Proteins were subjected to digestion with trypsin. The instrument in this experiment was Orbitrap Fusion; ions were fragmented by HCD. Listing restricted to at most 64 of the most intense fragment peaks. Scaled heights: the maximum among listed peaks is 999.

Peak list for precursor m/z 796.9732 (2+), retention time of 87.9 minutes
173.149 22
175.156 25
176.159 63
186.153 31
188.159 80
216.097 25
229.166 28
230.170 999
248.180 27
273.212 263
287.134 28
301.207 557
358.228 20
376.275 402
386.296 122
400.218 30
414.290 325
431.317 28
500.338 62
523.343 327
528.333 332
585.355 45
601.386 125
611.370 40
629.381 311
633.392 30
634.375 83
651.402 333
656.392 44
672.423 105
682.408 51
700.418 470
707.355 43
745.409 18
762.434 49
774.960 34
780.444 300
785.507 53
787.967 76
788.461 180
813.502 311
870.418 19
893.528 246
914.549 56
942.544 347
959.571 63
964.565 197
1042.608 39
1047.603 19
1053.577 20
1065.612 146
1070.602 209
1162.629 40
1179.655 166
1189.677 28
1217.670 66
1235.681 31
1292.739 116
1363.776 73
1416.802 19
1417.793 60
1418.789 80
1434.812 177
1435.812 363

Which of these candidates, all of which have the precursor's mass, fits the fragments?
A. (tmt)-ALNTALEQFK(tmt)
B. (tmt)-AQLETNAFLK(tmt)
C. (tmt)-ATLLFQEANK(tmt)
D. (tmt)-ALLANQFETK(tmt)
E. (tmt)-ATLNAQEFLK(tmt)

Choice A ((tmt)-ALNTALEQFK(tmt)). Per candidate, the matched b and y ions number 18 for A, 4 for B, 4 for C, 6 for D and 8 for E.

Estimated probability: 99%
Identified fragments: 216.097 (int NT) | 230.170 (intact tag) | 273.212 (a1) | 287.134 (int NTA) | 301.207 (b1) | 376.275 (y1) | 386.296 (a2) | 400.218 (int LNTA) | 414.290 (b2) | 500.338 (a3) | 523.343 (y2) | 528.333 (b3) | 601.386 (a4) | 611.370 (b4-H2O) | 629.381 (b4) | 633.392 (y3-H2O) | 634.375 (y3-NH3) | 651.402 (y3) | 672.423 (a5) | 682.408 (b5-H2O) | 700.418 (b5) | 762.434 (y4-H2O) | 780.444 (y4) | 785.507 (a6) | 787.967 (precursor-H2O 2+) | 788.461 (precursor-NH3 2+) | 813.502 (b6) | 893.528 (y5) | 914.549 (a7) | 942.544 (b7) | 964.565 (y6) | 1042.608 (a8) | 1047.603 (y7-H2O) | 1053.577 (b8-NH3) | 1065.612 (y7) | 1070.602 (b8) | 1162.629 (y8-NH3) | 1179.655 (y8) | 1189.677 (a9) | 1217.670 (b9) | 1292.739 (y9)